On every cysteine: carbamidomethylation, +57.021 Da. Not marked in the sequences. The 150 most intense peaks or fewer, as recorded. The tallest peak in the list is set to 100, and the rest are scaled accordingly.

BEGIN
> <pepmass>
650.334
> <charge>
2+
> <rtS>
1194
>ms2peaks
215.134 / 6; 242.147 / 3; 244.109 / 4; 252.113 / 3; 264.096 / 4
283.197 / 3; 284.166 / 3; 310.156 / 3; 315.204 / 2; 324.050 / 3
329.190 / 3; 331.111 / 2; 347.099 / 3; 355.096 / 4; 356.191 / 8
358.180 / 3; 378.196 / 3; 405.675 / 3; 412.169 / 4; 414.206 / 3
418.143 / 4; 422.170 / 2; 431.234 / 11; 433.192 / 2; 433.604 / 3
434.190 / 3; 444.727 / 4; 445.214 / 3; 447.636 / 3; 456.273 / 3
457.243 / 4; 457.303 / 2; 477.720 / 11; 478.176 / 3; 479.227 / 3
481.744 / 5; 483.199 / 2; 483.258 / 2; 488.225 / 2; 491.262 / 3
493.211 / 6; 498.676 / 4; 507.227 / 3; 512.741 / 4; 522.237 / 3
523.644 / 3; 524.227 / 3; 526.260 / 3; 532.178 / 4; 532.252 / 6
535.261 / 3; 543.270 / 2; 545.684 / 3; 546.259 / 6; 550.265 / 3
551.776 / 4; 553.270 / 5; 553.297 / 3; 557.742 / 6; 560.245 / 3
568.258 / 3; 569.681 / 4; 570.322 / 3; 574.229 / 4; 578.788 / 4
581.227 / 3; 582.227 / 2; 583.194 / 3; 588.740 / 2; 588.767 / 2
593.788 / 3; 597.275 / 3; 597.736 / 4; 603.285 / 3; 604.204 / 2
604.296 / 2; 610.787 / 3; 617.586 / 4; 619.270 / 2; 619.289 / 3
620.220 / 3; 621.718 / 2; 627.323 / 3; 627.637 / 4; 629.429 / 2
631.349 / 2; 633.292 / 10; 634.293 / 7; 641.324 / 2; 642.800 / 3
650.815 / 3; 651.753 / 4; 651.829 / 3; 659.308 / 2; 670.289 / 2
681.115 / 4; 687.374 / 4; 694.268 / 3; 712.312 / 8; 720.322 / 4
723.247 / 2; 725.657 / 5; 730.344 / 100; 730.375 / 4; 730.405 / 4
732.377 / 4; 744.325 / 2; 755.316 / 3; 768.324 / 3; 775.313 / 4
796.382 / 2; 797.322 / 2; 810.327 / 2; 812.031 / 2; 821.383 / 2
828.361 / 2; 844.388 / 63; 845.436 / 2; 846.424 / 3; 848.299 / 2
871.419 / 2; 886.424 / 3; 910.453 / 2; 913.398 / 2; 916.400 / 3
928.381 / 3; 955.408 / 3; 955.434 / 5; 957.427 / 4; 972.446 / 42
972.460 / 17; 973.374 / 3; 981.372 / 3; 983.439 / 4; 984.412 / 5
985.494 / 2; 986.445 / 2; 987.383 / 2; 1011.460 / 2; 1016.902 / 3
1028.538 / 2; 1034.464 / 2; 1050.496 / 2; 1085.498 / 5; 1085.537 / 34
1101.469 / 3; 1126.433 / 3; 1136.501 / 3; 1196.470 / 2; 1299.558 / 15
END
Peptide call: TIIQNPSDQQR [almost certain]
Mods: none | Formula: C53H90N18O20 | Theoretical neutral mass: 1298.6579 Da | Measured neutral mass: 1298.653 Da
Fragment assignments: 242.147 int IQ, 356.191 int IQN, 414.206 y3-NH3, 431.234 y3, 477.720 y8-H2O++, 543.270 y9++, 546.259 y4, 553.297 b5-NH3, 570.322 b5, 633.292 y5, 634.293 y5 13C, 641.324 precursor-H2O++, 730.344 y6, 844.388 y7, 972.446 y8, 1085.537 y9

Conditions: The peptides come from proteins digested with trypsin. The experiment used timsTOF Pro as its mass spectrometer.